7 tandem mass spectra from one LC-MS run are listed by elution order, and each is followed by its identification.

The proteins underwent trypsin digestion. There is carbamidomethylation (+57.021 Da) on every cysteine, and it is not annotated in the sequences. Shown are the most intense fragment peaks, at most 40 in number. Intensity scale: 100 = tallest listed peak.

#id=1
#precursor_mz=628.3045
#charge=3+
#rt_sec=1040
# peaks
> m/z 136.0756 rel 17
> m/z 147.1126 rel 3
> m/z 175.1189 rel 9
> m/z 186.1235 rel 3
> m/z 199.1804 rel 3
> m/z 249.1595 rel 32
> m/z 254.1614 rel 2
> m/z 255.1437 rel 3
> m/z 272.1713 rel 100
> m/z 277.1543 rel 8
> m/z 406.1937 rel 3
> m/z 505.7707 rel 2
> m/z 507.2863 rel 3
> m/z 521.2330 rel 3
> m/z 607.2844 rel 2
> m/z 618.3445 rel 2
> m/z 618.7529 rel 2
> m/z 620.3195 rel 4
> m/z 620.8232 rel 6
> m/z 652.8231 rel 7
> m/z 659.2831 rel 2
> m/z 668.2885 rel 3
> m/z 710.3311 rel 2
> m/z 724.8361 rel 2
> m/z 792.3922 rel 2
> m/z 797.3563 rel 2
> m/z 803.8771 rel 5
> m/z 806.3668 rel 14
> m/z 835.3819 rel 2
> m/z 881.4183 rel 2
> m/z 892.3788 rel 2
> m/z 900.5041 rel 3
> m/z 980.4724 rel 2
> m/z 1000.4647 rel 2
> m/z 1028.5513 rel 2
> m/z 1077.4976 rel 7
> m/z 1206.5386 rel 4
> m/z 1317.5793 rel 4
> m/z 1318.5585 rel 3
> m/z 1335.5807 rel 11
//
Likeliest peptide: YIEEGKDQQGKGYDPR - 0.90
Labelled peaks:
136.0756	imm(Y)
175.1189	y1
186.1235	internal-GK
249.1595	a2
254.1614	y2-H2O
255.1437	y2-NH3
272.1713	y2
277.1543	b2
406.1937	b3
607.2844	y5
792.3922	y7
797.3563	b14-H2O^2+
803.8771	y14^2+
806.3668	b14^2+
835.3819	b7

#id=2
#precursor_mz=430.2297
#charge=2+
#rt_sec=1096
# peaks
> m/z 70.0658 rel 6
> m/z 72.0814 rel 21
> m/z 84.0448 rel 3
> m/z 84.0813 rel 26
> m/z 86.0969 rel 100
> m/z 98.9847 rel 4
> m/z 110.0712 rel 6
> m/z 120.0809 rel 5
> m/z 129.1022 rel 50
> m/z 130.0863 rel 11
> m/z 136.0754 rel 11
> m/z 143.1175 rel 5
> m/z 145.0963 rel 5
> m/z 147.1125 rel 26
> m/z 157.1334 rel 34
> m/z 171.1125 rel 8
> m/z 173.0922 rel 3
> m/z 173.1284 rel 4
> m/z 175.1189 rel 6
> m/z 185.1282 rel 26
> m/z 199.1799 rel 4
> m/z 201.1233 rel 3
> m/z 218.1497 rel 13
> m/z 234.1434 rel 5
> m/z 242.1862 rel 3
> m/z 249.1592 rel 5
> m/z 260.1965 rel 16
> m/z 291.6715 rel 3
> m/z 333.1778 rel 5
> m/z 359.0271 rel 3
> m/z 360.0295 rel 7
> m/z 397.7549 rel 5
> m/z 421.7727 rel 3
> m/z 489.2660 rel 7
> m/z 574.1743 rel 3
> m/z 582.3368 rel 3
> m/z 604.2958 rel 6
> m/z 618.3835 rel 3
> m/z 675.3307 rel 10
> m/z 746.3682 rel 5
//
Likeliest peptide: LAADGVDAK - 0.99
Labelled peaks:
72.0814	imm(V)
84.0813	imm(K-NH3)
86.0969	imm(L/I)
129.1022	y1-H2O
130.0863	y1-NH3
147.1125	y1
157.1334	a2
185.1282	b2
201.1233	y2-NH3
218.1497	y2
333.1778	y3
489.2660	y5
604.2958	y6
675.3307	y7
746.3682	y8

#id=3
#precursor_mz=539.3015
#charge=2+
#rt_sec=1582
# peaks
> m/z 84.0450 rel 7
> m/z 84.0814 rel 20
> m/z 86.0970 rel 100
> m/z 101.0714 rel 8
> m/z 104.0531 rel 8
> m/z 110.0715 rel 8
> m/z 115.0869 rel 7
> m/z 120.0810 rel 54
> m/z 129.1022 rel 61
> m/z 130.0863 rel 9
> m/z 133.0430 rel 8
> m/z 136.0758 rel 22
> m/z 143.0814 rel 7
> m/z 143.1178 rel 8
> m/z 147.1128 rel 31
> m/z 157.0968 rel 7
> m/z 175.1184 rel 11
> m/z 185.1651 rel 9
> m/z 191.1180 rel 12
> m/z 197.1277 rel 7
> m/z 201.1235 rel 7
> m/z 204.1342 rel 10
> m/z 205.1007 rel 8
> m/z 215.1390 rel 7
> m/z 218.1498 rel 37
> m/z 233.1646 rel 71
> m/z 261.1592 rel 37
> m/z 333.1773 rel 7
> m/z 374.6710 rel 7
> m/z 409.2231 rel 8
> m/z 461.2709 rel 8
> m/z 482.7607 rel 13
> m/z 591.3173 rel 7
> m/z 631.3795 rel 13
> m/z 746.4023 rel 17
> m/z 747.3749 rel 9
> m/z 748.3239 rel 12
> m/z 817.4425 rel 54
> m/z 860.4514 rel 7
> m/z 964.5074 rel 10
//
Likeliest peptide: LFADAVKDAK - 0.99
Labelled peaks:
84.0814	imm(K-NH3)
86.0970	imm(L/I)
120.0810	imm(F)
129.1022	y1-H2O
130.0863	y1-NH3
147.1128	y1
201.1235	y2-NH3
218.1498	y2
233.1646	a2
261.1592	b2
333.1773	y3
409.2231	y8^2+
461.2709	y4
482.7607	y9^2+
631.3795	y6
746.4023	y7
817.4425	y8
860.4514	b8
964.5074	y9

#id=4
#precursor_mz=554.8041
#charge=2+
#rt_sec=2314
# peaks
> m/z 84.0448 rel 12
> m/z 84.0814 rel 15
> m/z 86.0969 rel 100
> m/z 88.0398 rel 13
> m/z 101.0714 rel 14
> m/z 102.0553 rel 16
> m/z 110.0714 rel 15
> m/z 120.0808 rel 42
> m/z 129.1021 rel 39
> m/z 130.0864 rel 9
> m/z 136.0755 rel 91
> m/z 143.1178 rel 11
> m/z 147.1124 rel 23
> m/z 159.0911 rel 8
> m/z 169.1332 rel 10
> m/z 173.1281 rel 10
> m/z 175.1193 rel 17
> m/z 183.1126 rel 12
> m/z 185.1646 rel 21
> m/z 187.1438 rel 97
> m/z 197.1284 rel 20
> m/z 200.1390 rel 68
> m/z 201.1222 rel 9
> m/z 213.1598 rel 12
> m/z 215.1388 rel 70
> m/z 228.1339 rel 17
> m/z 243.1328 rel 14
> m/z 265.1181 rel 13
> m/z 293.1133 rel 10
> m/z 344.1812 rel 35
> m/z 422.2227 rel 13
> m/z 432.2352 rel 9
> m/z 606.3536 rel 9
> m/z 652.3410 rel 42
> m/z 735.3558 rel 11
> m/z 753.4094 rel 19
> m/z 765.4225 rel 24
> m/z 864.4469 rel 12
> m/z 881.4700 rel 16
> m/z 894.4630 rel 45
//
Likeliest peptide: TLEIVGTGYR - 0.90
Labelled peaks:
84.0448	imm(E-H2O)
86.0969	imm(L/I)
102.0553	imm(E)
136.0755	imm(Y)
175.1193	y1
185.1646	internal-IV-CO
187.1438	a2
197.1284	b2-H2O
213.1598	internal-IV
215.1388	b2
243.1328	internal-LE
344.1812	b3
652.3410	y6
753.4094	b8-H2O
765.4225	y7
894.4630	y8

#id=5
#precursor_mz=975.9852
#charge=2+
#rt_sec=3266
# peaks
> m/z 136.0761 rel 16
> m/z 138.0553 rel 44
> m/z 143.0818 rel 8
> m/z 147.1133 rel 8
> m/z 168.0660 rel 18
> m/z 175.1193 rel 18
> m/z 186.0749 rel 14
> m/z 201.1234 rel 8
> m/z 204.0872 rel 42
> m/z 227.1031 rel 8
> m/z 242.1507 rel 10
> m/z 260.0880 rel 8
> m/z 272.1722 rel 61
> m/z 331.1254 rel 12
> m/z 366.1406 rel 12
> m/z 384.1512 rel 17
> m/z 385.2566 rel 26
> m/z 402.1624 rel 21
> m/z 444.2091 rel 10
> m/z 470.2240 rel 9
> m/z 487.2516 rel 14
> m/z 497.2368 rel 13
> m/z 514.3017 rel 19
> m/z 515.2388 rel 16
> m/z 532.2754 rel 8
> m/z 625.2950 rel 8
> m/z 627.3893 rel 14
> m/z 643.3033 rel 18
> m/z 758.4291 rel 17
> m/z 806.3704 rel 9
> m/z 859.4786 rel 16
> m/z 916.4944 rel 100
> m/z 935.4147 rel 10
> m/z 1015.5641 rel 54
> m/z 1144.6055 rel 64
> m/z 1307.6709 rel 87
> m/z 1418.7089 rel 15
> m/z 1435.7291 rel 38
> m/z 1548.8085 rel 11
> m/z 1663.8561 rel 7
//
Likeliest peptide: AAGSDLQYEVGTMIEIPR via the M+1 peak - 0.90
Labelled peaks:
136.0761	imm(Y)
143.0818	b2
175.1193	y1
242.1507	internal-LQ
260.0880	internal-GSD
272.1722	y2
331.1254	internal-AGSD
384.1512	b5-H2O
385.2566	y3
402.1624	b5
444.2091	internal-SDLQ
497.2368	b6-H2O
514.3017	y4
625.2950	b7-H2O
627.3893	y5
643.3033	b7
758.4291	y6
806.3704	b8
859.4786	y7
916.4944	y8
935.4147	b9
1015.5641	y9
1144.6055	y10
1307.6709	y11
1418.7089	y12-NH3
1435.7291	y12
1548.8085	y13

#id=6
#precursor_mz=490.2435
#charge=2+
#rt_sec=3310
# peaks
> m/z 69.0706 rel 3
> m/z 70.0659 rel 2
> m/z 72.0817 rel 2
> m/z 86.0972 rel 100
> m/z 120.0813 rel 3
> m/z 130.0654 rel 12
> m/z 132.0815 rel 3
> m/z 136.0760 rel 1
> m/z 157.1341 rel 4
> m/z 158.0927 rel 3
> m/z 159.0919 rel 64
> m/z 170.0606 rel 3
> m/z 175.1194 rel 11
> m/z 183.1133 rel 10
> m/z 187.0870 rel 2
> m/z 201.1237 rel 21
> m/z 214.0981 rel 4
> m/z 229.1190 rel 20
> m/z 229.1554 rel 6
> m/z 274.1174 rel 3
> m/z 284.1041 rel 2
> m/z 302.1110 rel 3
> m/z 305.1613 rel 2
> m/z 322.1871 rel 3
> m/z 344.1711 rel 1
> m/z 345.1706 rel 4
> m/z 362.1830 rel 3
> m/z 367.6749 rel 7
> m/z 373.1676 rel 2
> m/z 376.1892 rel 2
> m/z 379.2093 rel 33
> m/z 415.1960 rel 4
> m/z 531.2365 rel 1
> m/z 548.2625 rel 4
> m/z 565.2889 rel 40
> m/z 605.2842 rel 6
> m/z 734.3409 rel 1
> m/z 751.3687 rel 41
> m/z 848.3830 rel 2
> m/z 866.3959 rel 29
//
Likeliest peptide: IDWWGFR - 0.99
Labelled peaks:
86.0972	imm(L/I)
120.0813	imm(F)
158.0927	y1-NH3
159.0919	imm(W)
175.1194	y1
201.1237	a2
229.1190	b2
305.1613	y2-NH3
322.1871	y2
345.1706	internal-WW-CO
362.1830	y3-NH3
367.6749	y5-NH3^2+
373.1676	internal-WW
376.1892	y5^2+
379.2093	y3
415.1960	b3
548.2625	y4-NH3
565.2889	y4
734.3409	y5-NH3
751.3687	y5
848.3830	y6-H2O
866.3959	y6

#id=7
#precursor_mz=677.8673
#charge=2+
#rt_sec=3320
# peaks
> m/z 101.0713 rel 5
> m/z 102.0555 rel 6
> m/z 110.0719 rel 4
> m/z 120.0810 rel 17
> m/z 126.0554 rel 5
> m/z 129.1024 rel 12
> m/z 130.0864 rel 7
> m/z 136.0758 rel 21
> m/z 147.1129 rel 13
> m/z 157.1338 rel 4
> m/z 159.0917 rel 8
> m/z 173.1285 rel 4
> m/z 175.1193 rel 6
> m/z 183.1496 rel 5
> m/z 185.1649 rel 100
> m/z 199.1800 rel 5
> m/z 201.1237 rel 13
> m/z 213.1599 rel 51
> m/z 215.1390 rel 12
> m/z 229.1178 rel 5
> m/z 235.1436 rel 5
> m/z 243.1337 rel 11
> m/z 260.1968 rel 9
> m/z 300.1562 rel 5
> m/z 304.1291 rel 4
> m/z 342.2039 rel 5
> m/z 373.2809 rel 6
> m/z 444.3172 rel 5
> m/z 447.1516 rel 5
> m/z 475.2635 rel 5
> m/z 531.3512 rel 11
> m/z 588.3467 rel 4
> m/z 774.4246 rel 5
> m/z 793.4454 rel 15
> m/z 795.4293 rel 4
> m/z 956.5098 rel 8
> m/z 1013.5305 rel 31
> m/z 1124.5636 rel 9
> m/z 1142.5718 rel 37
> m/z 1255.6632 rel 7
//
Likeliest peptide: VLEGYDFSALLK - 0.99
Labelled peaks:
102.0555	imm(E)
120.0810	imm(F)
129.1024	y1-H2O
130.0864	y1-NH3
136.0758	imm(Y)
147.1129	y1
185.1649	a2
213.1599	b2
215.1390	internal-LE-CO
243.1337	internal-LE
260.1968	y2
300.1562	internal-LEG
342.2039	b3
373.2809	y3
444.3172	y4
531.3512	y5
793.4454	y7
956.5098	y8
1013.5305	y9
1124.5636	y10-H2O
1142.5718	y10
1255.6632	y11